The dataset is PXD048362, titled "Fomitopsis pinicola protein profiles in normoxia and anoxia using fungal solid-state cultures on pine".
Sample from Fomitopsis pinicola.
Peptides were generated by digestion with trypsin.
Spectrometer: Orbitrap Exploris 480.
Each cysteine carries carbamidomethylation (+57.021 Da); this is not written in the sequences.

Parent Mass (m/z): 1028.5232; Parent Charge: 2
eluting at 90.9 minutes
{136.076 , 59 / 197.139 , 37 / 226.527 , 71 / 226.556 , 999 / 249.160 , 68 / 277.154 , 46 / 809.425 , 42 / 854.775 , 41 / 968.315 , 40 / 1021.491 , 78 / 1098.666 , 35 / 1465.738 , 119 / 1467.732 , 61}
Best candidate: YIVNTPLSFPDYISAEAR
Confidence in the match: 60%
Observed mass: 2055.032 Da
Peak annotations:
809.425	y7
1021.491	y9
1465.738	y13
277.154	b2
249.160	a2
136.076	Y immonium